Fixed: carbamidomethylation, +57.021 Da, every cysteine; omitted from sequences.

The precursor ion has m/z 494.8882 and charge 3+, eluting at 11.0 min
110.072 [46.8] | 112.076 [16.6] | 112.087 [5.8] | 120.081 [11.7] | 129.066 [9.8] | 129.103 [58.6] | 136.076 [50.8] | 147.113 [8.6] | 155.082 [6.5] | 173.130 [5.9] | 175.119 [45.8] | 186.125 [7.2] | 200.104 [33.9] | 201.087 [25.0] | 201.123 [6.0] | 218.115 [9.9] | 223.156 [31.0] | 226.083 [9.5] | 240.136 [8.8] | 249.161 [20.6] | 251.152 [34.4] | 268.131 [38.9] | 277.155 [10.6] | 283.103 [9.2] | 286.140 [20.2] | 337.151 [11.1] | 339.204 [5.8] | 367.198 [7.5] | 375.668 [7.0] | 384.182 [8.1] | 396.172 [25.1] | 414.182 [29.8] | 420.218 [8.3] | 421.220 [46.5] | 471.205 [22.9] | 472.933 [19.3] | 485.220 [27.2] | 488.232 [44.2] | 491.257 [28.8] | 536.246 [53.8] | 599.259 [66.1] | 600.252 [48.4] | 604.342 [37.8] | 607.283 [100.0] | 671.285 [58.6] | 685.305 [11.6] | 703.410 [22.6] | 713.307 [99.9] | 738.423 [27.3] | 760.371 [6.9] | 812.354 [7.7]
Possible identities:
- HIM[Dioxidation]GQNVADYM[Oxidation]R: probable, 90%
Chemical formula: C60H95N19O21S2
Calculated monoisotopic mass: 1481.6391 Da
Precursor mass error: +2.4 ppm
Protein match: Large ribosomal subunit protein uL18 (RPL5, P46777)
Protein positions: 198-209
Organism: Homo sapiens
Order taken from the database: H1-I2, Y10-M11
Peaks accounted for:
110.072 [46.8] immonium H | 112.076 [16.6] none | 112.087 [5.8] immonium R-17 | 120.081 [11.7] none | 129.066 [9.8] none | 129.103 [58.6] none | 136.076 [50.8] immonium Y | 147.113 [8.6] none | 155.082 [6.5] none | 173.130 [5.9] none | 175.119 [45.8] y1 | 186.125 [7.2] none | 200.104 [33.9] none | 201.087 [25.0] none | 201.123 [6.0] none | 218.115 [9.9] none | 223.156 [31.0] a2 | 226.083 [9.5] none | 240.136 [8.8] none | 249.161 [20.6] none | 251.152 [34.4] b2 | 268.131 [38.9] none | 277.155 [10.6] none | 283.103 [9.2] none | 286.140 [20.2] internal VAD | 337.151 [11.1] none | 339.204 [5.8] none | 367.198 [7.5] none | 375.668 [7.0] none | 384.182 [8.1] none | 396.172 [25.1] b3-18 | 414.182 [29.8] b3 | 420.218 [8.3] none | 421.220 [46.5] y3-64 | 471.205 [22.9] b4 | 472.933 [19.3] none | 485.220 [27.2] y3 | 488.232 [44.2] none | 491.257 [28.8] none | 536.246 [53.8] y4-64 | 599.259 [66.1] b5 | 600.252 [48.4] y4 | 604.342 [37.8] none | 607.283 [100.0] y5-64 | 671.285 [58.6] y5 | 685.305 [11.6] none | 703.410 [22.6] none | 713.307 [99.9] b6 | 738.423 [27.3] none | 760.371 [6.9] none | 812.354 [7.7] none

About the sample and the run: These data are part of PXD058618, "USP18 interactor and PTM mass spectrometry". The sample originates from Homo sapiens. The study asks which features make USP18 specific for deconjugating ISG15, by comparison with its inactive paralog USP41. For mass spectrometry, USP18 was expressed in HEK293T cells, pulled down by FLAG immunoprecipitation (with FLAG-tagged ISG15), and the USP18 gel band was analysed for interactors and post-translational modifications against a control pulldown. Conditions of this sample: strain: HEK293T; material: cells (immunoprecipitate gel band); extract: anti-FLAG immunoprecipitation. The enzyme used for digestion was trypsin. Instrument: Q Exactive HF (fragmentation by HCD).